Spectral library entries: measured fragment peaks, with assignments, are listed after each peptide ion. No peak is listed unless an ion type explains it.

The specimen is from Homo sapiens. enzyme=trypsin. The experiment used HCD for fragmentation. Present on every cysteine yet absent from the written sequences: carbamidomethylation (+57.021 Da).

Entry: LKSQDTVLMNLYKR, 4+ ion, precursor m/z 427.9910
104.053 24 imm M
136.076 31 imm Y
173.128 25 int TV-CO
175.119 37 y1
185.165 30 int VL-CO
201.123 12 int TV
213.160 15 int VL
216.098 18 int SQ
217.137 45 int LM-CO
242.186 12 b2
245.132 13 int LM
246.091 13 int MN
303.214 14 y2
331.124 9 int SQD
347.206 29 y5++
359.174 14 int LMN
412.726 70 y6++
466.278 44 y3
469.268 98 y7++
518.802 26 y8++
579.362 30 y4
655.342 14 b6-H2O
673.348 17 b6
676.377 16 y5-NH3
693.404 100 y5
824.446 61 y6
937.531 23 y7
Estimated confidence: almost certain

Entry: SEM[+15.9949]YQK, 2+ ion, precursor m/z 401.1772
129.103 37 y1-H2O
130.087 19 y1-NH3
136.076 11 imm Y
147.113 33 y1
189.088 100 a2
217.083 48 b2
257.162 14 y2-H2O
258.146 28 y2-NH3
275.172 17 y2
283.113 12 int M[+15.9949]Y-CO
292.130 12 int YQ
311.107 13 int M[+15.9949]Y
364.119 19 b3
369.180 18 parent-CH4SO++
438.237 35 y3
439.167 16 int M[+15.9949]YQ
521.274 52 y4-CH4SO
585.273 91 y4
650.319 11 y5-CH4SO
696.303 9 y5-H2O
714.317 15 y5
Estimated confidence: almost certain

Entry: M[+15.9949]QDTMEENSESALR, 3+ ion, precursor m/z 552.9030
175.121 26 y1
185.130 6 int AL
199.073 10 int DT-H2O
217.084 6 int DT
259.094 9 int EE
276.104 18 b2
288.204 14 y2
359.245 19 y3
391.130 14 b3
446.276 100 y4
474.169 15 b4-H2O
492.178 31 b4
547.223 5 parent-NH3+++
575.321 45 y5
605.213 12 b5-H2O
623.223 20 b5
662.351 35 y6
752.262 19 b6
758.379 5 y7-H2O
759.374 18 y7-NH3
776.398 29 y7
881.306 11 b7
888.411 13 y8-NH3
905.444 6 y8
Estimated confidence: almost certain